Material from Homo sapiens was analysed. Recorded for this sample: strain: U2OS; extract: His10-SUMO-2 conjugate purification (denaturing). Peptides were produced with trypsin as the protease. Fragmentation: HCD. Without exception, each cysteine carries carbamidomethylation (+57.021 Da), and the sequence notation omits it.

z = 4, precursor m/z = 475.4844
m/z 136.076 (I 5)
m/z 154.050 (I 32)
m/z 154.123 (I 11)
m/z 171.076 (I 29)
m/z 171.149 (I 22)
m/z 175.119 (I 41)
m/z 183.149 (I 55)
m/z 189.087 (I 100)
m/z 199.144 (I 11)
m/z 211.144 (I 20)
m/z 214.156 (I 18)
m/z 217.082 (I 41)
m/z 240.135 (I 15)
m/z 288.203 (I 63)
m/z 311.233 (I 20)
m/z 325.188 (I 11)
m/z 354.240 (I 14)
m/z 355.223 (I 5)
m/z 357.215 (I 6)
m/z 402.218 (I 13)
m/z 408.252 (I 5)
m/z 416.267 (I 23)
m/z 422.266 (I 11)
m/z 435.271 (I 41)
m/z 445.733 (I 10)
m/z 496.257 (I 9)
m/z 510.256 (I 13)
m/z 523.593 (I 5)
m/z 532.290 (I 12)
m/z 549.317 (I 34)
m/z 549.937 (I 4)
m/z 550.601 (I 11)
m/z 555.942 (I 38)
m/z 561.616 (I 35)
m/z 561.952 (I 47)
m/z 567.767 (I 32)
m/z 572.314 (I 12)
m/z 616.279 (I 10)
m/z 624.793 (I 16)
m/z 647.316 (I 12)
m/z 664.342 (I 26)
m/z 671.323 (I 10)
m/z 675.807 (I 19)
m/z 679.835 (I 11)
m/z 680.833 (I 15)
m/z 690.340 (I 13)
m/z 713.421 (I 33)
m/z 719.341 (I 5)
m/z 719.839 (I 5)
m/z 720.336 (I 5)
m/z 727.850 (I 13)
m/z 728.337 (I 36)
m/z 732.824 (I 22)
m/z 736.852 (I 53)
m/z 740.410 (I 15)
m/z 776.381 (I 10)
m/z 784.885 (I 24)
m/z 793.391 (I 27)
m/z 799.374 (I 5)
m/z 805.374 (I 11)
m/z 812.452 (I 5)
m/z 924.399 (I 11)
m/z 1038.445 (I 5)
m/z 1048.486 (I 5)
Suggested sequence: SEPLNHRGQSEDNFLR
Conf.: 99%
Alternative assignments: none close
Elemental formula: C79H123N27O28; Theoretical neutral mass: 1897.9031 Da; Explained intensity: 59%; Protein: Zinc finger protein 652 (ZNF652, Q9Y2D9); Residues: 579-594; Taxon: Homo sapiens; Precursor neutral mass: 1897.908 Da; Order not fixed by the main ion series: S1-E2, P3-L4, H6-Q9
Peaks accounted for: 175.119 [y1]; 183.149 [int PL-CO]; 189.087 [a2]; 211.144 [int PL]; 217.082 [b2]; 288.203 [y2]; 325.188 [int PLN]; 435.271 [y3]; 510.256 [b9++]; 532.290 [y4-NH3]; 549.317 [y4]; 561.616 [y14+++]; 561.952 [y14+++ M+1]; 647.316 [y5-NH3]; 664.342 [y5]; 671.323 [y11-NH3++]; 675.807 [b12++]; 679.835 [y11++]; 727.850 [y12-H2O++]; 728.337 [y12-NH3++]; 732.824 [b13++]; 736.852 [y12++]; 784.885 [y13-NH3++]; 793.391 [y6]